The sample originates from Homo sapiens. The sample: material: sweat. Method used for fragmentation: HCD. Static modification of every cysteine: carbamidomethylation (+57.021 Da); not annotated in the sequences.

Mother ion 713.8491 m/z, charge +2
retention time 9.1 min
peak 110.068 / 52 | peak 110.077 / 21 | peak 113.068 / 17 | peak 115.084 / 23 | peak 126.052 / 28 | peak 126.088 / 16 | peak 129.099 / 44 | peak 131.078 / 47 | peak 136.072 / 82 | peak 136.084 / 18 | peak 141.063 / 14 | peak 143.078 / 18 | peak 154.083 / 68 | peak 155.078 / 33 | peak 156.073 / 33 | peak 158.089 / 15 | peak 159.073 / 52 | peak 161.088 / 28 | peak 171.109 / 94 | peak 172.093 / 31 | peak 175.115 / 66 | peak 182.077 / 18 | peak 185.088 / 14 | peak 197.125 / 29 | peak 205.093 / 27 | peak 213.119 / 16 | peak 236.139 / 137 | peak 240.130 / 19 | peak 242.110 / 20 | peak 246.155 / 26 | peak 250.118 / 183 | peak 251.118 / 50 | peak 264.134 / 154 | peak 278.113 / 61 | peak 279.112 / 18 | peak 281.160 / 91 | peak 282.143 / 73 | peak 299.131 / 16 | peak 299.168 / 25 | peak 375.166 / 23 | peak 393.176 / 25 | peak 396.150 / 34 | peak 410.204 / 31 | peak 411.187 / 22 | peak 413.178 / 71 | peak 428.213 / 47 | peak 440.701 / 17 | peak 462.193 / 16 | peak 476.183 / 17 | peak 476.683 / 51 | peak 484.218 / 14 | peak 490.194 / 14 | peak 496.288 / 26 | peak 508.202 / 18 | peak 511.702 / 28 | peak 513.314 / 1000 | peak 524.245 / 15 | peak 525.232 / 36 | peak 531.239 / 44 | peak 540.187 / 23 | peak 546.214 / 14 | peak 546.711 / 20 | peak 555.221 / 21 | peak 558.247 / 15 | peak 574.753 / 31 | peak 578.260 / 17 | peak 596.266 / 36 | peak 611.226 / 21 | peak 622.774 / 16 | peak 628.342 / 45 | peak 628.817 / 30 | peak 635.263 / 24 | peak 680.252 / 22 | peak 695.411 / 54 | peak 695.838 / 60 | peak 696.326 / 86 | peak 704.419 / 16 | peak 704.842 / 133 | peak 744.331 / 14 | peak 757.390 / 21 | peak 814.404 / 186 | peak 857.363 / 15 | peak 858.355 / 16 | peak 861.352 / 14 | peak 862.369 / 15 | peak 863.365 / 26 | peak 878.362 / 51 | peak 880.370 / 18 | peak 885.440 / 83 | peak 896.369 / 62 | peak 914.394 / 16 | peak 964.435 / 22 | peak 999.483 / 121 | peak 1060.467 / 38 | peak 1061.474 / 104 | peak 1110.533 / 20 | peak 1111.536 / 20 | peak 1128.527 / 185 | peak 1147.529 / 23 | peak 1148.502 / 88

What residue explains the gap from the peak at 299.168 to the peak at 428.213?
The residue mass of glutamate (E) is 129.043, which matches the gap of 129.045.

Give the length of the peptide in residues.
It has 13 residues.

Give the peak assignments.
246.155 -> y2 +AR | 513.314 -> y5 +PGL | 628.342 -> y6 +D | 757.390 -> y7 +E | 814.404 -> y8 +G | 885.440 -> y9 +A | 999.483 -> y10 +N | 1128.527 -> y11 +E | 628.817 -> y12(2+) +K | 299.168 -> b2 +[+42.0106]-QK | 428.213 -> b3 +E | 914.394 -> b8 | 496.288 -> y5-NH3 | 281.160 -> b2-H2O | 282.143 -> b2-NH3 | 410.204 -> b3-H2O | 411.187 -> b3-NH3 | 524.245 -> b4-H2O | 525.232 -> b4-NH3 | 596.266 -> b5-NH3 | 896.369 -> b8-H2O | 704.842 -> p-H2O(2+)

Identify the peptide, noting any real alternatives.
1. [+42.0106]-QKENAGEDPGLAR (confidence 99%)

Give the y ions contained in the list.
y2, y5, y6, y7, y8, y9, y10, y11 and y12.

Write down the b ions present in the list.
b2, b3 and b8.

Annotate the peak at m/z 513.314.
The annotation at m/z 513.314 is y5, which stands for the last 5 residues (PGLAR), charge 1+.

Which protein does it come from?
Dermcidin (DCD, P81605), residues 41 to 53.